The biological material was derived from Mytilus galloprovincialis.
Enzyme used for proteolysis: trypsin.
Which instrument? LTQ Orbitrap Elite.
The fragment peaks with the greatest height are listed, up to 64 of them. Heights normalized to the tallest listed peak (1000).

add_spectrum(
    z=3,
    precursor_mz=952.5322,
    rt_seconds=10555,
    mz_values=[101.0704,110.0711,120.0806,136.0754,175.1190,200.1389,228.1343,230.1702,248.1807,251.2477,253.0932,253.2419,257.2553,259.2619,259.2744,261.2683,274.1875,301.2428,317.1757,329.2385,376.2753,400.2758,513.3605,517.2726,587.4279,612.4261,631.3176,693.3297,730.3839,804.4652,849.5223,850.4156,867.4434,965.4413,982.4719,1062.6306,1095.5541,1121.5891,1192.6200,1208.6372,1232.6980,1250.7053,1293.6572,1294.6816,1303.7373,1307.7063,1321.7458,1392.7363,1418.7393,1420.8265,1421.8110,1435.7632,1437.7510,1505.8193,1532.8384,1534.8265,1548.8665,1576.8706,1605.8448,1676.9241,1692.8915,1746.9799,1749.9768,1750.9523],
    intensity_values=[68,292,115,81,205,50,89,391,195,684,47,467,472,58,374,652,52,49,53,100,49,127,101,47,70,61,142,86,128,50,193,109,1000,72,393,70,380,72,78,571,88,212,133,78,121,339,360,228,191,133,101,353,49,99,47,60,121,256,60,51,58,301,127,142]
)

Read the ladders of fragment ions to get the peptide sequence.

The 3+ precursor ion, m/z 952.5322, has neutral mass 2854.575 Da.

y series from the C-terminal end, starting value H2O + H+ (19.018):
y1 175.1190: +156.1012 = R
y? 517.2726: +342.1536 = a stretch of undetermined residues
y? 631.3176: +114.0450 = N
y? 730.3839: +99.0663 = V
y? 867.4434: +137.0595 = H
y? 982.4719: +115.0285 = D
y? 1095.5541: +113.0822 = L/I
y? 1208.6372: +113.0831 = L/I
y? 1307.7063: +99.0691 = V
y? 1435.7632: +128.0569 = Q
y? 1534.8265: +99.0633 = V
y? 1692.8915: +158.0650 = a gap, perhaps A + S, or G + T
The whole peptide (MH+) lies 1162.69 above the last y ion, matching a stretch of undetermined residues

b series, N-terminal residue first, counted from a proton (1.007):
b1 587.4279: +586.4206 = K(+229.16) with the terminal +229.16
b3 849.5223: +262.0944 = a gap, perhaps D + F, or M + M
b5 1062.6306: +213.1083 = a gap, perhaps G + R, or N + V
b7 1250.7053: +188.0747 = a gap, perhaps G + M, or S + T
b8 1321.7458: +71.0405 = A
b9 1420.8265: +99.0807 = V
b10 1548.8665: +128.0400 = Q

Given the precursor mass, the b ion at 1062.6306 and the y ion at 1692.8915 break bonds that are 101.07 apart: T
Given the precursor mass, the b ion at 1250.7053 and the y ion at 1692.8915 break bonds that are 87.01 apart: S

Combined: (tmt)-K(tmt)<gap 262.0944><gap 213.1083>TSAVQVLLDHVN<gap 342.1536>R. These steps give only the mass of each gap. I and L are not distinguished.

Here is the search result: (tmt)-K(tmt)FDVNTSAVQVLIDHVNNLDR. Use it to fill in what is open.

262.0944 Da is FD, whose residues add up to 262.095.
213.1083 Da is VN, whose residues add up to 213.111.
342.1536 Da is NLD, whose residues add up to 342.154.
Peptide mass: 2854.571 Da (calculated).

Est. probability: 99%
Marked peaks:
  101.0704 imm. Q
  110.0711 imm. H
  120.0806 imm. F
  175.1190 y1
  200.1389 internal-VQ-CO
  228.1343 internal-VQ
  230.1702 whole tag
  253.0932 internal-DH
  517.2726 y4
  587.4279 b1
  631.3176 y5
  730.3839 y6
  849.5223 b3
  850.4156 y7-NH3
  867.4434 y7
  965.4413 y8-NH3
  982.4719 y8
  1062.6306 b5
  1095.5541 y9
  1208.6372 y10
  1232.6980 b7-H2O
  1250.7053 b7
  1303.7373 b8-H2O
  1307.7063 y11
  1321.7458 b8
  1418.7393 y12-NH3
  1420.8265 b9
  1435.7632 y12
  1534.8265 y13
  1548.8665 b10
  1692.8915 y15